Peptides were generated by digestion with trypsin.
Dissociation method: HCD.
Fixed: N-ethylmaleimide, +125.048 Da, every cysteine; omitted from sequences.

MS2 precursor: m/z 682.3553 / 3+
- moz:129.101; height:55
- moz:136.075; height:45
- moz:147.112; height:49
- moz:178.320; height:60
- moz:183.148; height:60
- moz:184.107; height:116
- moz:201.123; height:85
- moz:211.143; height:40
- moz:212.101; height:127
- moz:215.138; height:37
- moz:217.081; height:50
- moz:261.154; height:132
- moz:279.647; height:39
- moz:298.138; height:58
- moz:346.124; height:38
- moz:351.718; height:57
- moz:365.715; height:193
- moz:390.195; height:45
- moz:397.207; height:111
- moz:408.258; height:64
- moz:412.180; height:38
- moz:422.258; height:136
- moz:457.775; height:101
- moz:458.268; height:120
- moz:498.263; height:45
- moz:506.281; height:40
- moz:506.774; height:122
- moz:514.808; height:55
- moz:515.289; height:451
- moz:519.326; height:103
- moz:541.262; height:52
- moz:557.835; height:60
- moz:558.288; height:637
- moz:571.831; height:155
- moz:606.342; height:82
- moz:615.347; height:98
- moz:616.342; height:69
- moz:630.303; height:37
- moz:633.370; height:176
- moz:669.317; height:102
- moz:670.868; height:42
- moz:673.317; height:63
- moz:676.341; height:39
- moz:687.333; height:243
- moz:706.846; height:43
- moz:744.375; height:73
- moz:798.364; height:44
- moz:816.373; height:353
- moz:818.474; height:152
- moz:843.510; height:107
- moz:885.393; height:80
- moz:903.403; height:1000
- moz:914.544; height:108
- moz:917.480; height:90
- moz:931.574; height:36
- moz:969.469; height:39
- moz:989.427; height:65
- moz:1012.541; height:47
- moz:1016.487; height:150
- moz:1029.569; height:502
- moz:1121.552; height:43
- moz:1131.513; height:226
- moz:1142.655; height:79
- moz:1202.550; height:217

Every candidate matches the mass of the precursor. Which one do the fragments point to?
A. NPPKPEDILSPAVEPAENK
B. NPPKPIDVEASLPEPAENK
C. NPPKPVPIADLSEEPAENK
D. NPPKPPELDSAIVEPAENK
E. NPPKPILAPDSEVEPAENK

Best fit: C

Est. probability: 99%
Fragment assignments:
129.10	y1-H2O
147.11	y1
183.15	int. PI-CO
184.11	a2
201.12	int. LS
211.14	int. PI
212.10	b2
217.08	int. SE
261.15	y2
279.65	y5++
298.14	int. EPA
346.12	int. SEE
365.72	b7++
390.20	y3
397.21	int. PIAD
412.18	int. PAEN
422.26	b8++
457.78	b9++
506.28	b10-H2O++
506.77	b10-NH3++
515.29	b10++
519.33	int. PPKPV
541.26	y5-NH3
558.29	y5
571.83	b11++
606.34	b12-H2O++
615.35	b12++
616.34	b6-NH3
633.37	b6
669.32	y6-H2O
670.87	b13-H2O++
687.33	y6
706.85	y13++
798.36	y7-H2O
816.37	y7
843.51	b8
885.39	y8-H2O
903.40	y8
914.54	b9
917.48	y17++
1012.54	b10-NH3
1016.49	y9
1029.57	b10
1131.51	y10
1142.66	b11
1202.55	y11